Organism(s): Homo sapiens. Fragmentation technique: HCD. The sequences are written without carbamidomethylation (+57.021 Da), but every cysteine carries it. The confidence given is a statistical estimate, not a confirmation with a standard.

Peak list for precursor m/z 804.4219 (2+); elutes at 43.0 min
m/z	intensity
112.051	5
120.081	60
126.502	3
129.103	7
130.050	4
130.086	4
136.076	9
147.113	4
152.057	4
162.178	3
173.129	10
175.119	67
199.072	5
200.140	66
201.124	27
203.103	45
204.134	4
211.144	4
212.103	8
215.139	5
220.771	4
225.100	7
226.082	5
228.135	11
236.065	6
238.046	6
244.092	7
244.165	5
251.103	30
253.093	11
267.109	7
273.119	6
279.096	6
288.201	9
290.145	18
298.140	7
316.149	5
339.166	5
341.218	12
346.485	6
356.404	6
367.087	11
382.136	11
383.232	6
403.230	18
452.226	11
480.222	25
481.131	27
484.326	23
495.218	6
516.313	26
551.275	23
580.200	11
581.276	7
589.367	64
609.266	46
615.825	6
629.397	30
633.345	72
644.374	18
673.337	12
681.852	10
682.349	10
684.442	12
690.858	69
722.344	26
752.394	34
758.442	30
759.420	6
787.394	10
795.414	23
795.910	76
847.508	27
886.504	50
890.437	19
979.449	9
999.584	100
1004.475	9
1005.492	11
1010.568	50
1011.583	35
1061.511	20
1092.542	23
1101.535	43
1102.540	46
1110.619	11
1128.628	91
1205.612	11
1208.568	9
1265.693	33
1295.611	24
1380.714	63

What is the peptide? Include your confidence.
  NIDHELQELLIDR (99%)

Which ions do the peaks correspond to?
175.119: y_1 | 290.145: y_2 | 403.230: y_3 | 516.313: y_4 | 629.397: y_5 | 758.442: y_6 | 886.504: y_7 | 999.584: y_8 | 1128.628: y_9 | 1265.693: y_10 | 633.345: y_10++ | 1380.714: y_11 | 690.858: y_11++ | 228.135: b_2 | 480.222: b_4 | 609.266: b_5 | 722.344: b_6 | 979.449: b_8 | 1092.542: b_9 | 1205.612: b_10 | 273.119: y_2-NH3 | 1110.619: y_9-H2O | 681.852: y_11-H2O++ | 682.349: y_11-NH3++ | 200.140: a_2 | 452.226: a_4 | 795.414: precursor-H2O++ | 795.910: precursor-NH3++ | 225.100: DH-CO internal | 253.093: DH internal | 267.109: HE internal | 382.136: DHE internal | 495.218: IDHE internal

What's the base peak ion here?
The ion y_8 gives the peak at m/z 999.584; it corresponds to the last 8 residues (LQELLIDR), charge 1+.